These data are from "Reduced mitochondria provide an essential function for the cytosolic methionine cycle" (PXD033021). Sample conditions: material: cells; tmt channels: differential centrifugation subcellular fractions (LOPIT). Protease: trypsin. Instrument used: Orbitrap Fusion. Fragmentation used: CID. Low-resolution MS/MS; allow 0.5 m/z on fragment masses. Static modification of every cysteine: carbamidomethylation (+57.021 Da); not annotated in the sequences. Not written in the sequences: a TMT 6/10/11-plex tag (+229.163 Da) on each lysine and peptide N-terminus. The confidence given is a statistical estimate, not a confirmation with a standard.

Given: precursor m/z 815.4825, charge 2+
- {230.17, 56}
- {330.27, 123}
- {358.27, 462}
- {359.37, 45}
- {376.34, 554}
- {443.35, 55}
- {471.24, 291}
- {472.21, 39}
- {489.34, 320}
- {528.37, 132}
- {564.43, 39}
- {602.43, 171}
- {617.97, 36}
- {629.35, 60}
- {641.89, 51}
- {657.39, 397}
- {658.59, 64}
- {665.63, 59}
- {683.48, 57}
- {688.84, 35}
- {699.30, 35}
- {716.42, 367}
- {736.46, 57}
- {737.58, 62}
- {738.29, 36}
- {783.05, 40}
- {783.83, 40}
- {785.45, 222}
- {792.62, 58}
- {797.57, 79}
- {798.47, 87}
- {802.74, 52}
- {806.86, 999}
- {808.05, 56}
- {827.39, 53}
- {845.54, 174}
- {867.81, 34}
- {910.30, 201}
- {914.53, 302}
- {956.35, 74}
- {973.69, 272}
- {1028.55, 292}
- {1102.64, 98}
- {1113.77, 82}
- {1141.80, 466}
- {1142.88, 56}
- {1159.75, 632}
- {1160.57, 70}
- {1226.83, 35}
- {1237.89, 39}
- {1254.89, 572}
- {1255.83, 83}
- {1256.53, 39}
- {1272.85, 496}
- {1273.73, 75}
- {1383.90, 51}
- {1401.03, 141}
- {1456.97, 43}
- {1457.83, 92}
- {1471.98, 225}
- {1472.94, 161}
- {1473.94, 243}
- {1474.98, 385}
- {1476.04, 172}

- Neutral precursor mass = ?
  From (m/z − 1.00728) × 2 we get 1628.950 Da.

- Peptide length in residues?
  10 residues long.

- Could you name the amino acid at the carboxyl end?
  Residue: lysine (K).

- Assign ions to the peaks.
  330.27 (a1), 358.27 (b1), 376.34 (y1), 443.35 (a2), 471.24 (b2), 472.21 (b2 M+1), 489.34 (y2), 528.37 (b3), 602.43 (y3), 629.35 (a4), 657.39 (b4), 716.42 (y4), 785.45 (b5), 806.86 (prec-H2O²⁺), 845.54 (y5), 914.53 (b6), 973.69 (y6), 1028.55 (b7), 1102.64 (y7), 1141.80 (b8), 1142.88 (b8 M+1), 1159.75 (y8), 1160.57 (y8 M+1), 1254.89 (b9), 1255.83 (b9 M+1), 1272.85 (y9), 1273.73 (y9 M+1)

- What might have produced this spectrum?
  QLGEQENIIK, 99%

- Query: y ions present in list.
  y1, y2, y3, y4, y5, y6, y7, y8 and y9.

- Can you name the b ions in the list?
  b1, b2, b3, b4, b5, b6, b7, b8 and b9.

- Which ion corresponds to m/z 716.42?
  That's y4 at m/z 716.42, in other words the last 4 residues (NIIK), charge 1+.

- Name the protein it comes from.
  CBL-interacting protein kinase 23 (PAPYR_619, A0ABQ8UU28), residues 239 to 248.